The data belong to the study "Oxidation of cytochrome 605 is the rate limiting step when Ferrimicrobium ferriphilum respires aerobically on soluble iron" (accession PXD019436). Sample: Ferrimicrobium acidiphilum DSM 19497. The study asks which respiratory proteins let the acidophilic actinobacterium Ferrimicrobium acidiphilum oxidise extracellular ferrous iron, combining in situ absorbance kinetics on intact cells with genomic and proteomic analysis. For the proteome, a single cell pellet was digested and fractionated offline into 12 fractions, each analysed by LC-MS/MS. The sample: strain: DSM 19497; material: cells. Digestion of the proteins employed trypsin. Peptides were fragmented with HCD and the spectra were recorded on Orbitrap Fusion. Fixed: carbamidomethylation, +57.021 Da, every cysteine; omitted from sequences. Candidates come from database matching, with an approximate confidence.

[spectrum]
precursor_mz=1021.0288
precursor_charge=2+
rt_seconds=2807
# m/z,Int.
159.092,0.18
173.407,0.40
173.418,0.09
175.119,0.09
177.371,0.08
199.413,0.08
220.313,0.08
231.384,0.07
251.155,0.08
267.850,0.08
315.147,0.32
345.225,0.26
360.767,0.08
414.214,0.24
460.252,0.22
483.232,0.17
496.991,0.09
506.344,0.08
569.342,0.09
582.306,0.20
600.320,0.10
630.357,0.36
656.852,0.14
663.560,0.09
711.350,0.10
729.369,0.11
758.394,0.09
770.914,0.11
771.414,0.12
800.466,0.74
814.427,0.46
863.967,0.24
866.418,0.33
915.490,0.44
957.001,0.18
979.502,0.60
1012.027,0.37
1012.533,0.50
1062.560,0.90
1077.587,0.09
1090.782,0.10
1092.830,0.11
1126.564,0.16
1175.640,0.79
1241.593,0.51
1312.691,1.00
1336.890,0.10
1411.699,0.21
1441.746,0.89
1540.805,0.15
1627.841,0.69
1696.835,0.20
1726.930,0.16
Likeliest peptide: GAWVSVEHLFDAVGIDVAR (confidence 99%)
Monoisotopic mass: 2040.0429 Da
Mass error: +0.1 ppm
Bonds covered: 14 of 18
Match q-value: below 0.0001
Source protein: NAD-specific glutamate dehydrogenase (gdhB, A0A0D8FYP6)
Location: 931-949
Species: Ferrimicrobium acidiphilum
Neutral mass: 2040.043 Da
Matched peaks: imm. W (159.09), y1 (175.12), b3 (315.15), y3 (345.23), b4 (414.21), y4 (460.25), b5-H2O (483.23), b6-H2O (582.31), b6 (600.32), y6 (630.36), y12²⁺ (656.85), b7-H2O (711.35), b7 (729.37), y14²⁺ (770.91), y14²⁺ M+1 (771.41), y8 (800.47), y15²⁺ (814.43), y16²⁺ (863.97), b8 (866.42), y9 (915.49), y17²⁺ (957.00), b9 (979.50), precursor-H2O²⁺ (1012.03), precursor-NH3²⁺ (1012.53), y10 (1062.56), b10 (1126.56), y11 (1175.64), b11 (1241.59), y12 (1312.69), b13 (1411.70), y13 (1441.75), y14 (1540.81), y15 (1627.84), b16 (1696.84), y16 (1726.93)